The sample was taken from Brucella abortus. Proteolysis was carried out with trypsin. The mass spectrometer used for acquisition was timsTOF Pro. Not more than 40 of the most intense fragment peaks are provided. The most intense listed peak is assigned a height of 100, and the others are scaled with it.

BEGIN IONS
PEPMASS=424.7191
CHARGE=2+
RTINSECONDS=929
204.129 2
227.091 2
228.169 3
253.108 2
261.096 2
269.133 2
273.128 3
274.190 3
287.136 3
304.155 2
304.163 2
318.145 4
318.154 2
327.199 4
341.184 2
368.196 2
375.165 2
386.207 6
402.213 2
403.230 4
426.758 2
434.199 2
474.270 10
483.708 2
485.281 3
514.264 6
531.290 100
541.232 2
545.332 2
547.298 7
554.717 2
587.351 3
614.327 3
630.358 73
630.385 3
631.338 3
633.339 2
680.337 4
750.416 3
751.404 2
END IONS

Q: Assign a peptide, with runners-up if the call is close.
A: SMVGAVER
Conf.: confident
Competing matches: none

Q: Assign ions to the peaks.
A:
y5	531.290
y6	630.358
y4	474.270
y3-NH3	386.207
y5-NH3	514.264
b3	318.145
y3	403.230
y2-NH3	287.136
y2	304.163
b4	375.165

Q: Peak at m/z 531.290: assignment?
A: m/z 531.290 is labelled y5, which refers to the last 5 residues (GAVER), charge 1+.

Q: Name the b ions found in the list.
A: b3 and b4.

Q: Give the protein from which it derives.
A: Ribosome-recycling factor (frr, Q57CY0), residues 74 to 81.

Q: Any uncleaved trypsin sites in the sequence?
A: Zero missed sites.